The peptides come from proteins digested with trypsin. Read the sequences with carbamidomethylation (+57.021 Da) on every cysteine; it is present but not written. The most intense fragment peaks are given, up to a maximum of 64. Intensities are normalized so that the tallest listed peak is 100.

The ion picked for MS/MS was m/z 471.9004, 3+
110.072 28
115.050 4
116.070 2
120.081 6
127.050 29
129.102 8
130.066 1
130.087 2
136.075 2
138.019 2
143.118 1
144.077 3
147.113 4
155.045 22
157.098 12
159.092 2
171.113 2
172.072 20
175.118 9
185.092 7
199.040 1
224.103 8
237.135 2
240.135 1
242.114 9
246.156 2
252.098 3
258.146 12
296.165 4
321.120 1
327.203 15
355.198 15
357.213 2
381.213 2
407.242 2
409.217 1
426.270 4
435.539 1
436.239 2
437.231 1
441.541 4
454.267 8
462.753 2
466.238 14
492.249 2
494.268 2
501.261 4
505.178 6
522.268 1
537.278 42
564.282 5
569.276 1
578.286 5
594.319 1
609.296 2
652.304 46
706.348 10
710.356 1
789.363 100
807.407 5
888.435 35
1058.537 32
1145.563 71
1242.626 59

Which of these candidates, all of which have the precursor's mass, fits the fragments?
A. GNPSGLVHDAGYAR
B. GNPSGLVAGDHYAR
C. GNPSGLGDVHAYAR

GNPSGLVHDAGYAR, listed as A. For the b and y ions, the match counts are 13 for A, 10 for B and 9 for C.

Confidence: 0.99
Assignments:
175.118 → y1
246.156 → y2
409.217 → y3
466.238 → y4
537.278 → y5
652.304 → y6
789.363 → y7
888.435 → y8
501.261 → y9 2+
1058.537 → y10
1145.563 → y11
1242.626 → y12
172.072 → b2
564.282 → y11-H2O 2+
155.045 → b2-NH3
252.098 → b3-NH3
144.077 → a2
143.118 → int(GL-CO)
157.098 → int(PS-CO)
171.113 → int(GL)
185.092 → int(PS)
224.103 → int(PSG-H2O)
237.135 → int(VH)
240.135 → int(SGL-H2O)
242.114 → int(PSG)
258.146 → int(SGL)
355.198 → int(PSGL)
357.213 → int(SGLV)
407.242 → int(GLVH)
454.267 → int(PSGLV)
110.072 → Imm-H
136.075 → Imm-Y